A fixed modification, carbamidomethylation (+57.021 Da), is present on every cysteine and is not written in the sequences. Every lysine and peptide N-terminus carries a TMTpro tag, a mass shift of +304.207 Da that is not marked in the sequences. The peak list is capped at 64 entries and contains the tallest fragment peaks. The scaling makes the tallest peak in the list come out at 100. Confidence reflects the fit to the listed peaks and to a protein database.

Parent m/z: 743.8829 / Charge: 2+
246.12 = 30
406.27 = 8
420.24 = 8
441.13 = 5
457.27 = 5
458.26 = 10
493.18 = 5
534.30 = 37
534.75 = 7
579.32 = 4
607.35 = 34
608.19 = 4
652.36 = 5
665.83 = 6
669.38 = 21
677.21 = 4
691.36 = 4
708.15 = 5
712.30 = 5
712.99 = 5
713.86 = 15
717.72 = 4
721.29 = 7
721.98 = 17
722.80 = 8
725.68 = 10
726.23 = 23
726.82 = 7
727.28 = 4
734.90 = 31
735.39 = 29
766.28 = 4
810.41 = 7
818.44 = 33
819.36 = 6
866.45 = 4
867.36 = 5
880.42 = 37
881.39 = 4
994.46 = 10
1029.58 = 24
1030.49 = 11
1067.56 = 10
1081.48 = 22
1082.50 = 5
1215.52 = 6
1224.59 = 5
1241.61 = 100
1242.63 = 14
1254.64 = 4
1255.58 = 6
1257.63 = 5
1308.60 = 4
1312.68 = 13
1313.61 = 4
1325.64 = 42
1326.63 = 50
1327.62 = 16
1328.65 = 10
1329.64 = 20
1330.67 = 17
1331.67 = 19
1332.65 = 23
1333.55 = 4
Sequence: TSNPNPNPDAR [0.99]
Elemental formula: C55[13C]7H100N18[15N]2O22
Calculated mass: 1485.7497 Da
Error: +1.1 ppm
Share of listed intensity explained: 49%
Backbone bonds with an ion: 7 of 10
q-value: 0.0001
Organism: Streptomyces formicae
Precursor neutral mass: 1485.751 Da
Matched peaks:
246.12 = 30 [y2]
406.27 = 8 [b1]
420.24 = 8 [none]
441.13 = 5 [none]
457.27 = 5 [none]
458.26 = 10 [y4]
493.18 = 5 [b2]
534.30 = 37 [none]
534.75 = 7 [none]
579.32 = 4 [a3]
607.35 = 34 [b3]
608.19 = 4 [b3 13C]
652.36 = 5 [y6-NH3]
665.83 = 6 [none]
669.38 = 21 [y6]
677.21 = 4 [none]
691.36 = 4 [none]
708.15 = 5 [none]
712.30 = 5 [none]
712.99 = 5 [none]
713.86 = 15 [none]
717.72 = 4 [none]
721.29 = 7 [none]
721.98 = 17 [none]
722.80 = 8 [none]
725.68 = 10 [none]
726.23 = 23 [none]
726.82 = 7 [none]
727.28 = 4 [none]
734.90 = 31 [precursor-H2O++]
735.39 = 29 [none]
766.28 = 4 [y7-NH3]
810.41 = 7 [none]
818.44 = 33 [b5]
819.36 = 6 [b5 13C]
866.45 = 4 [none]
867.36 = 5 [none]
880.42 = 37 [y8]
881.39 = 4 [y8 13C]
994.46 = 10 [y9]
1029.58 = 24 [b7]
1030.49 = 11 [b7 13C]
1067.56 = 10 [none]
1081.48 = 22 [y10]
1082.50 = 5 [y10 13C]
1215.52 = 6 [none]
1224.59 = 5 [b9-NH3]
1241.61 = 100 [b9]
1242.63 = 14 [b9 13C]
1254.64 = 4 [none]
1255.58 = 6 [none]
1257.63 = 5 [none]
1308.60 = 4 [none]
1312.68 = 13 [b10]
1313.61 = 4 [b10 13C]
1325.64 = 42 [none]
1326.63 = 50 [none]
1327.62 = 16 [none]
1328.65 = 10 [none]
1329.64 = 20 [none]
1330.67 = 17 [none]
1331.67 = 19 [none]
1332.65 = 23 [none]
1333.55 = 4 [none]

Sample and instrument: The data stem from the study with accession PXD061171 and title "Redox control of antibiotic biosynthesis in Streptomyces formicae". The sample material stems from Streptomyces formicae. Recorded for this sample: material: whole-cell biomass; medium: SFM agar; time: 5 days growth. The proteins underwent trypsin digestion. Peptides were fragmented with CID and the spectra were recorded on Orbitrap Eclipse. Fragment masses are of low resolution, good to about 0.5 m/z.